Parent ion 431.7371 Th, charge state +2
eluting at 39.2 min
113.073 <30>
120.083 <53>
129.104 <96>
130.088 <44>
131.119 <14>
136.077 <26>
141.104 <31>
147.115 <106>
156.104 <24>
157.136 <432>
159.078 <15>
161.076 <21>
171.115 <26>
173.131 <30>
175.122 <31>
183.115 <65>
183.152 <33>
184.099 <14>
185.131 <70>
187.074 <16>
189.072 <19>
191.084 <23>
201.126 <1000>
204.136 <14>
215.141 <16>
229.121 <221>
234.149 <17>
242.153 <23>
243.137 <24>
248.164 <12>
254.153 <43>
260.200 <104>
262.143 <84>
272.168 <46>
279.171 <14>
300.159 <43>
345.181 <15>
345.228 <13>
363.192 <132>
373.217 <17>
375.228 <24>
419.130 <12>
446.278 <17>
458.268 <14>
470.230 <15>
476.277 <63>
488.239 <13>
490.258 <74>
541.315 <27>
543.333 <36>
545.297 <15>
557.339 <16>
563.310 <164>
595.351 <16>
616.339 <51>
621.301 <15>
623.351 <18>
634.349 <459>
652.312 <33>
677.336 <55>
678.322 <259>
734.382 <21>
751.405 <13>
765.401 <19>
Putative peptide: DLASLTDK (confidence 0.99)
Modifications: none
Formula: C36H63N9O15
Calculated monoisotopic mass: 861.4444 Da
Error: +17.7 ppm
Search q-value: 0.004
Observed mass: 861.460 Da
Annotated peaks: y1-H2O 129.104, y1-NH3 130.088, y1 147.115, internal LA-CO 157.136, internal AS 159.078, internal LA 185.131, a2 201.126, internal LT 215.141, b2 229.121, y2 262.143, b3 300.159, y3-H2O 345.181, y3 363.192, y4-H2O 458.268, y4 476.277, y5-H2O 545.297, y5 563.310, y6-H2O 616.339, y6 634.349

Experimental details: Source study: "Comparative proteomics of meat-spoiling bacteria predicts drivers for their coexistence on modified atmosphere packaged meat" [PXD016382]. The protease here was trypsin. Instrument: Q Exactive HF-X (fragmentation by HCD).